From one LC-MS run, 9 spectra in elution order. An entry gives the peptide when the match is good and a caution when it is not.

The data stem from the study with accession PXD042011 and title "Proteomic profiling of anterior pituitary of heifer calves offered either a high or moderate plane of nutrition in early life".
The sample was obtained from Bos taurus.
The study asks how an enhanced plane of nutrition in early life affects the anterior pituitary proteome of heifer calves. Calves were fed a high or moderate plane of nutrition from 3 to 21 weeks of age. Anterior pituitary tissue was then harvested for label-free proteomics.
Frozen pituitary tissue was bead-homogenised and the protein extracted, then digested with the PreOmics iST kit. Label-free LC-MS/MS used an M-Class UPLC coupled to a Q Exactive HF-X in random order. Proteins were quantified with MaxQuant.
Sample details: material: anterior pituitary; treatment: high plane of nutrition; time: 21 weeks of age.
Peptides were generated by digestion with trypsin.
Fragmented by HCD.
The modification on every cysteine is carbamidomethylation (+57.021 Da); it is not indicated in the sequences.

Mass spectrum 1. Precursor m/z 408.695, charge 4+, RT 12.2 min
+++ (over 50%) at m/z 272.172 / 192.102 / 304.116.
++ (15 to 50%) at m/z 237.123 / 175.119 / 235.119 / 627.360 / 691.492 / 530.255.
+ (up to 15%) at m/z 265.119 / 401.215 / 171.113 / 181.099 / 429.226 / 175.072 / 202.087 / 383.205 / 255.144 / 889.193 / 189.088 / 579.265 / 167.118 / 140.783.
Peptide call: YTPPPHHSGQEEPR
Reliability: fairly high, 90%
Matched peaks:
175.119 → y1
235.119 → int PH
237.123 → a2
255.144 → y2-NH3
265.119 → b2
272.172 → y2
383.205 → y3-H2O
401.215 → y3
429.226 → int PPPH
530.255 → y4

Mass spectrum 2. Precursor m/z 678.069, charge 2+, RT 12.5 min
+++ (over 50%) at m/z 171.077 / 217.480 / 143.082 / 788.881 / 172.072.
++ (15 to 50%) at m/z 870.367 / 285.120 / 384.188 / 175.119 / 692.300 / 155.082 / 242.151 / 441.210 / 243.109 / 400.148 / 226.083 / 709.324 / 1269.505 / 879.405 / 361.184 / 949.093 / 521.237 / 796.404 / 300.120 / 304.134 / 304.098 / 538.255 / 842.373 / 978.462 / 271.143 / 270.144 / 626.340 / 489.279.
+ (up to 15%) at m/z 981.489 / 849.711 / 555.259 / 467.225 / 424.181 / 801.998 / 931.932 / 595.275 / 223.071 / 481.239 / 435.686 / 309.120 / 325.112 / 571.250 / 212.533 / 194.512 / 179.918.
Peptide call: unidentified

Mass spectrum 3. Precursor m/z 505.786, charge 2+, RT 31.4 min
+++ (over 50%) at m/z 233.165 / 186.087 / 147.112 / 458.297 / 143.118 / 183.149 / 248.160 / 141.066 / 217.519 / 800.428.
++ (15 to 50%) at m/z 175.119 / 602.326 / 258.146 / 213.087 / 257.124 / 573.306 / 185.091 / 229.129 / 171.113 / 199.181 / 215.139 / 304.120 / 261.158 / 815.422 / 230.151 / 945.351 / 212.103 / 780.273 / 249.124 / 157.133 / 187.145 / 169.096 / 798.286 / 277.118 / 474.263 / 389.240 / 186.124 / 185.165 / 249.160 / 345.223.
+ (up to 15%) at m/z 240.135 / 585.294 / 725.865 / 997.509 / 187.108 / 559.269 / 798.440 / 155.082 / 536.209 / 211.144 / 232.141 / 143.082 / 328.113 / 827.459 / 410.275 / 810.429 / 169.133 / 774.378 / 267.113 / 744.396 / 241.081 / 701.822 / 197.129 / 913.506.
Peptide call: not identified

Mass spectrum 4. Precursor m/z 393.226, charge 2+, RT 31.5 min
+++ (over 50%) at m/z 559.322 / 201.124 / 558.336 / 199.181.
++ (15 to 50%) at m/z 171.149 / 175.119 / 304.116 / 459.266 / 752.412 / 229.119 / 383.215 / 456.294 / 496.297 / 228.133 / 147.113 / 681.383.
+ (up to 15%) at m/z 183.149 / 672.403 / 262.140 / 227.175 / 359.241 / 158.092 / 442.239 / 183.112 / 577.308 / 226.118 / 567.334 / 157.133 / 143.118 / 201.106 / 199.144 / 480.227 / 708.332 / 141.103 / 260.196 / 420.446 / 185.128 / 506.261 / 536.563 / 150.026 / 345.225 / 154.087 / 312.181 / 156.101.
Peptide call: no reliable match
Part of the spectrum fits: VVAGVANALAHR (3+), giving y1 175.119, b2 199.144, y3 383.215, y4 496.297, y5 567.334, y6 681.383, y7 752.412

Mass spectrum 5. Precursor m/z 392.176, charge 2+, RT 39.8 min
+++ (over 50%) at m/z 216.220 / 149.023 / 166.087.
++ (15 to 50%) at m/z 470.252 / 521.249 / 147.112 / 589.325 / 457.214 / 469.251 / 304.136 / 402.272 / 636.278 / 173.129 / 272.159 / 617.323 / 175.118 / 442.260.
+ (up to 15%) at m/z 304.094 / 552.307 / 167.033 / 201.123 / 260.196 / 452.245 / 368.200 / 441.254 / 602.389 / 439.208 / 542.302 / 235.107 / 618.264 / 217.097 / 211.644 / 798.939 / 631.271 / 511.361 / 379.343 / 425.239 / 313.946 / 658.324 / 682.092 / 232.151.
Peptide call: no peptide assigned

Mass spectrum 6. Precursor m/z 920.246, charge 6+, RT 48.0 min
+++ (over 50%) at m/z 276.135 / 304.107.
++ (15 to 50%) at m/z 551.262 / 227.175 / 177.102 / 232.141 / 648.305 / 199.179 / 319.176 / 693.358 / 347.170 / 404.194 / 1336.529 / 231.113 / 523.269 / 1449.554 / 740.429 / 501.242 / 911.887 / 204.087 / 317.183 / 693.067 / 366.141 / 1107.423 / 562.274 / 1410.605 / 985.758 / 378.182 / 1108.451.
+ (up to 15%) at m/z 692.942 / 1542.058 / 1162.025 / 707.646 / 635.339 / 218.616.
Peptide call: unidentified

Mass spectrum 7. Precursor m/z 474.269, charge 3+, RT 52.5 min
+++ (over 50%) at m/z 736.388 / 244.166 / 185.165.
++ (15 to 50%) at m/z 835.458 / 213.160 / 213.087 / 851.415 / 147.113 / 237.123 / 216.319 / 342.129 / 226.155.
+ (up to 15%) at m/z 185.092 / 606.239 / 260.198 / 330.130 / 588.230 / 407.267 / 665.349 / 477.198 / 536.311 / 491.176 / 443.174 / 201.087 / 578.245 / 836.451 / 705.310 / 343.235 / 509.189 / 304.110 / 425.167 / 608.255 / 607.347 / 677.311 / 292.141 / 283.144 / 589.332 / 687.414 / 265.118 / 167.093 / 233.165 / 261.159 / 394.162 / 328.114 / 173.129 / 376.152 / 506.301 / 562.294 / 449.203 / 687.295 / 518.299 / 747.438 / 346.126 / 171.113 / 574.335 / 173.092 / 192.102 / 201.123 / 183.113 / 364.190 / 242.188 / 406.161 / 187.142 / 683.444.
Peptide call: not identified

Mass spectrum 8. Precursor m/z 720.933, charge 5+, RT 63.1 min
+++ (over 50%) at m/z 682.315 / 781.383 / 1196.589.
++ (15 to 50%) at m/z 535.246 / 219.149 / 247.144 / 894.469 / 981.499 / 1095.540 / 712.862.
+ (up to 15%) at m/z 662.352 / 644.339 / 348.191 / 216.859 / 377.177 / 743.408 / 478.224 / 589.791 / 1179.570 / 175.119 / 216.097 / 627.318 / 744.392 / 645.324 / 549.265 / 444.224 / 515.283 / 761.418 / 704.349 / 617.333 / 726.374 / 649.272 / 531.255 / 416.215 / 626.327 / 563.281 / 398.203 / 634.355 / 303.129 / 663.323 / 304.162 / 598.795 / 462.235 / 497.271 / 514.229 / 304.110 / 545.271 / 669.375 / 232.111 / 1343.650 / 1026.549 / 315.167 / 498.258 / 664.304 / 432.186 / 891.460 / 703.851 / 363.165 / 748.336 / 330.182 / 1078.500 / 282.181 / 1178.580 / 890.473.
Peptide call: no reliable match
Part of the spectrum fits: VFTNSLVFGTSDR (2+), giving y1 175.119, b2 247.144, b3 348.191, y3 377.177, b4 462.235, y4 478.224, y5 535.246, b5 549.265, b6 662.352, y6 682.315, b7 761.418, y7 781.383, y8 894.469, y9 981.499, y10 1095.540, y11 1196.589, y12 1343.650

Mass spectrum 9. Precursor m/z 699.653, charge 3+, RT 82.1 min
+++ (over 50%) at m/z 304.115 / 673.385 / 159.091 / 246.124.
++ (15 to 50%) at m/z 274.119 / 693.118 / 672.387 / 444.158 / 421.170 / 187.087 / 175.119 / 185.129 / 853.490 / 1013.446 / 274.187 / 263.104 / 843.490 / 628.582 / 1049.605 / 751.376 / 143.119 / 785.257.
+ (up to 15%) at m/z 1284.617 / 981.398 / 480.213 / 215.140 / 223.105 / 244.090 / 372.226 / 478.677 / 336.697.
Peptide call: none found